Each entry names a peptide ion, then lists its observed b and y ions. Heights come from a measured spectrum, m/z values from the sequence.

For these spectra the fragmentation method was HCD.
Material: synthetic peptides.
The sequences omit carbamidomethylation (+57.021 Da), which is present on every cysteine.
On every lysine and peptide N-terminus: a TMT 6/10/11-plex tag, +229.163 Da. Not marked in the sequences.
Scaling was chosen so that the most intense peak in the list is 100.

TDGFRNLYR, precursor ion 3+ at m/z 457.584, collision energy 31
175.119  23 (y1)
331.218  3 (b1)
338.182  8 (y2)
361.209  2 (y5++)
403.722  7 (b5++)
446.245  53 (b2)
451.266  7 (y3)
460.743  14 (b6++)
463.254  100 (y7++)
503.266  24 (b3)
517.285  18 (b7++)
520.767  4 (y8++)
565.309  15 (y4)
598.817  18 (b8++)
650.335  6 (b4)

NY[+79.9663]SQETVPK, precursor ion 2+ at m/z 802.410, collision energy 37
344.213  11 (b1)
376.276  9 (y1)
473.328  100 (y2)
572.397  7 (y3)
587.243  7 (b2)
673.445  5 (y4)
674.275  4 (b3)
930.546  1 (y6)
931.376  9 (b5)
1017.578  3 (y7)
1032.424  6 (b6)
1131.492  9 (b7)

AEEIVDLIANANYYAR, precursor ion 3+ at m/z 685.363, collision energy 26
175.119  5 (y1)
246.156  7 (y2)
409.219  13 (y3)
430.250  1 (b2)
436.206  2 (y7++)
471.725  4 (y8++)
528.267  7 (y9++)
559.292  10 (b3)
572.283  9 (y4)
672.377  42 (b4)
686.326  38 (y5)
757.363  25 (y6)
771.445  14 (b5)
871.406  71 (y7)
886.472  100 (b6)
942.443  87 (y8)
999.556  68 (b7)
1055.527  19 (y9)
1112.640  8 (b8)
1168.611  2 (y10)
1183.677  3 (b9)
1283.638  3 (y11)

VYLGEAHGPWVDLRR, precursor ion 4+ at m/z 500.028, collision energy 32
175.119  8 (y1)
222.656  72 (y3++)
329.239  5 (b1)
379.209  12 (y9+++)
402.888  6 (y10+++)
422.743  1 (y6++)
444.304  3 (y3)
464.909  2 (y12+++)
471.269  10 (y7++)
492.302  14 (b2)
499.780  49 (y8++)
500.277  100 (b7++)
528.787  5 (b8++)
568.310  18 (y9++)
577.314  1 (b9++)
603.828  9 (y10++)
605.386  6 (b3)
662.407  10 (b4)
668.349  3 (y11++)
670.353  4 (b10++)
696.860  10 (y12++)
719.888  2 (b11++)
753.402  1 (y13++)
777.401  25 (b12++)
791.450  17 (b5)
834.934  2 (y14++)
862.487  14 (b6)
999.546  3 (b7)
1056.568  2 (b8)

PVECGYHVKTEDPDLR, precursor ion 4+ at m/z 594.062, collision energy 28
175.119  5 (y1)
288.203  100 (y2)
426.291  2 (b2)
480.267  8 (y10+++)
500.283  26 (y4)
510.283  12 (b9+++)
534.621  2 (y11+++)
536.758  17 (b7++)
543.966  4 (b10+++)
553.628  1 (y12+++)
555.334  5 (b3)
586.292  7 (b8++)
586.980  11 (b11+++)
601.833  13 (y8++)
606.972  5 (y13+++)
615.310  2 (y5)
625.322  66 (b12+++)
651.367  11 (y9++)
696.015  89 (b14+++)
715.365  2 (b4)
719.896  7 (y10++)
733.710  2 (b15+++)
772.386  5 (b5)
845.400  2 (y7)
935.449  5 (b6)

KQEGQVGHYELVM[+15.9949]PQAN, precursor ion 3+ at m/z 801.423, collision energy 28
133.061  4 (y1)
204.098  5 (y2)
332.156  3 (y3)
422.768  3 (b3++)
429.209  69 (y4)
515.308  2 (b5++)
564.843  4 (b6++)
576.245  11 (y5)
587.428  1 (b1)
593.353  4 (b7++)
661.883  24 (b8++)
743.414  20 (b9++)
807.936  60 (b10++)
864.478  63 (b11++)
914.012  80 (b12++)
987.530  100 (b13++)
1100.085  2 (b15++)
1128.678  2 (b6)
1185.699  2 (b7)

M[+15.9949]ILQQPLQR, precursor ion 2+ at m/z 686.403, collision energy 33
175.119  100 (y1)
303.178  14 (y2)
377.206  60 (b1)
490.290  25 (b2)
513.314  61 (y4)
603.374  30 (b3)
641.373  30 (y5)
731.432  26 (b4)
769.432  39 (y6)
859.491  64 (b5)
882.516  67 (y7)
995.600  64 (y8)
1069.628  10 (b7)

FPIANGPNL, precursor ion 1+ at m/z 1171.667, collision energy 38
246.145  3 (y2)
343.198  10 (y3)
377.239  100 (b1)
400.219  7 (y4)
474.291  31 (b2)
514.262  2 (y5)
585.299  2 (y6)
587.375  39 (b3)
658.413  20 (b4)
772.456  19 (b5)
795.436  5 (y8)
829.477  9 (b6)

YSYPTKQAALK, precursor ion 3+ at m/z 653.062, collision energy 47
376.276  90 (y1)
393.234  89 (b1)
480.266  100 (b2)
489.360  34 (y2)
558.879  5 (y6++)
560.397  32 (y3)
599.847  7 (b6++)
609.403  3 (y7++)
631.434  30 (y4)
643.329  44 (b3)
657.929  12 (y8++)
663.877  11 (b7++)
699.395  10 (b8++)
734.914  3 (b9++)
739.461  3 (y9++)
740.382  3 (b4)
759.493  16 (y5)
782.977  2 (y10++)
841.429  8 (b5)
1116.750  2 (y6)
1314.851  1 (y8)

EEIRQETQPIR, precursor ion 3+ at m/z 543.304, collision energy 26
175.119  21 (y1)
359.213  3 (b1)
379.224  10 (b4++)
385.256  5 (y3)
443.253  2 (b5++)
488.255  51 (b2)
507.775  14 (b6++)
513.314  2 (y4)
514.286  1 (y8++)
558.298  2 (b7++)
570.828  100 (y9++)
601.339  3 (b3)
614.362  11 (y5)
622.328  21 (b8++)
635.349  4 (y10++)
670.854  5 (b9++)
727.396  37 (b10++)
743.405  3 (y6)
871.463  7 (y7)